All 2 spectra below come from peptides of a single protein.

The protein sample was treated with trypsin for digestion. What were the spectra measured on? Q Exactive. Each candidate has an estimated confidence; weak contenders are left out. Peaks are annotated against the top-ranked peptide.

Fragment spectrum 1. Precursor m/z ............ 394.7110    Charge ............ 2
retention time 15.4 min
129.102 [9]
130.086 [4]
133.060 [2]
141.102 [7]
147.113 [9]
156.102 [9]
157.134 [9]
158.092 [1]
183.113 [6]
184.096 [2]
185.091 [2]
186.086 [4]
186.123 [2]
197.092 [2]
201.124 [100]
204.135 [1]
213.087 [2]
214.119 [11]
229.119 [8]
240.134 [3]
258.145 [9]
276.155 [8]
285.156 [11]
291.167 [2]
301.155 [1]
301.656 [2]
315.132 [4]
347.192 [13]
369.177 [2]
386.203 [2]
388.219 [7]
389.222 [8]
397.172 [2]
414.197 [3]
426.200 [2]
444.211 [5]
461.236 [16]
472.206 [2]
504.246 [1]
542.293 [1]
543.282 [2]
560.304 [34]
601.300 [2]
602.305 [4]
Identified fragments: 129.102 (y1-H2O+) | 130.086 (y1-NH3+) | 147.113 (y1+) | 158.092 (NA-CO internal) | 186.086 (NA internal) | 186.123 (VN-CO internal) | 201.124 (a2+) | 214.119 (VN internal) | 229.119 (b2+) | 258.145 (y2-H2O+) | 276.155 (y2+) | 285.156 (VNA internal) | 315.132 (NAE internal) | 347.192 (y3+) | 414.197 (VNAE internal) | 444.211 (y4-NH3+) | 461.236 (y4+) | 542.293 (y5-H2O+) | 543.282 (y5-NH3+) | 560.304 (y5+)
Interpretation: DIVNAEK (confident, 99%)

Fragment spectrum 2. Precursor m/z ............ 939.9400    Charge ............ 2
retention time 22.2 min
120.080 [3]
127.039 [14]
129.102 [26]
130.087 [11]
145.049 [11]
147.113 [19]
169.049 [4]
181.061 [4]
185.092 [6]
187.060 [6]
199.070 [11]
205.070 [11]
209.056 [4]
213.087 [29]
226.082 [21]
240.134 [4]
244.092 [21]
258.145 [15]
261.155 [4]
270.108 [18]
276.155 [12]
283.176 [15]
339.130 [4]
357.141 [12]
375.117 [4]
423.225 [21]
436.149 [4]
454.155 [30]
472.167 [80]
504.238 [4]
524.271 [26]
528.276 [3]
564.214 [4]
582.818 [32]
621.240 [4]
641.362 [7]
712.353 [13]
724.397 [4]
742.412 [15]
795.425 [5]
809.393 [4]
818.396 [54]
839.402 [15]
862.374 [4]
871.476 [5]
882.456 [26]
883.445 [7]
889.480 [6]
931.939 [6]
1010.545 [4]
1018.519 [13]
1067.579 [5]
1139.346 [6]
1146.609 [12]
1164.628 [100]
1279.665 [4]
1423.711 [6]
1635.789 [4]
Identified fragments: 120.080 (F immonium) | 129.102 (y1-H2O+) | 130.087 (y1-NH3+) | 147.113 (y1+) | 185.092 (PD-CO internal) | 213.087 (PD internal) | 226.082 (b2-H2O+) | 244.092 (b2+) | 258.145 (y2-H2O+) | 270.108 (PDG internal) | 276.155 (y2+) | 283.176 (PGK internal) | 357.141 (PDGS internal) | 375.117 (DGSD internal) | 423.225 (y3+) | 472.167 (PDGSD internal) | 524.271 (y4+) | 528.276 (PGKSGT internal) | 582.818 (y11++) | 712.353 (y14++) | 795.425 (y7+) | 809.393 (y16-H2O++) | 818.396 (y16++) | 882.456 (y8+) | 1010.545 (y9+) | 1067.579 (y10+) | 1146.609 (y11-H2O+) | 1164.628 (y11+) | 1279.665 (y12+) | 1423.711 (y14+) | 1635.789 (y16+)
Interpretation: ENPDGSDPGKSGTLTFEK (confident, 99%)

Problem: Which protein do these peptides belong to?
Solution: chitinase (AFUA_3G07160, A4D9F7, Aspergillus fumigatus).

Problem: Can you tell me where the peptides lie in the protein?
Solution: ENPDGSDPGKSGTLTFEK (269-286), DIVNAEK (392-398).

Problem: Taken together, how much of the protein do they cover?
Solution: They cover 6% of the protein, 25 of its 426 residues.